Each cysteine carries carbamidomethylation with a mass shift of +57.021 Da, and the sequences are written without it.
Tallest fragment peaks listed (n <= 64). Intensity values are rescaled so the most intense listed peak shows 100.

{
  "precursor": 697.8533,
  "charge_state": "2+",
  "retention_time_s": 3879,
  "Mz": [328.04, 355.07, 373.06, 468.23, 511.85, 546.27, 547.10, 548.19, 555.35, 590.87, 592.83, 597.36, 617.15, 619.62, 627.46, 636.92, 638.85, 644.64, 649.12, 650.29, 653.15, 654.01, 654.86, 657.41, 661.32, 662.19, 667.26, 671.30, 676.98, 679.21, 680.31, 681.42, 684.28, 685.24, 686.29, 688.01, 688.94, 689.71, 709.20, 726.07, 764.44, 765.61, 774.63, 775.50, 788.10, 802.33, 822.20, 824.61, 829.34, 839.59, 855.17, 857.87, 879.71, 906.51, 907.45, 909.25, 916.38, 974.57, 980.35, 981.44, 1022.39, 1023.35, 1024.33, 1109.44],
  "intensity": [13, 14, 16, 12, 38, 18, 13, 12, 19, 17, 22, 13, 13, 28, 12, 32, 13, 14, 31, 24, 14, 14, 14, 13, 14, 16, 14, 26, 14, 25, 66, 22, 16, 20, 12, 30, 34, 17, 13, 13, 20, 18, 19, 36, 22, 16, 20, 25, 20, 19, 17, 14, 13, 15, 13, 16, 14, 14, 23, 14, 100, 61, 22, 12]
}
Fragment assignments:
y8 1022.39
y8 M+1 1023.35
y8^2+ 511.85
precursor-18^2+ 688.94
y5 649.12
b8-18 829.34
y9^2+ 555.35
y10^2+ 590.87
b4 373.06
b4-18 355.07
y9 1109.44
Peptide call: VDASPYLTELMR - 90%
PTMs: none | Calculated monoisotopic mass: 1393.6912 Da | Cleavages seen: 4 of 11 | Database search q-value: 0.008 | Order taken from the database: V1-D2, P5-L7, T8-R12

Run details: Digestion: trypsin. For these spectra the fragmentation method was CID. MS2 resolution: low (0.5 m/z tolerance).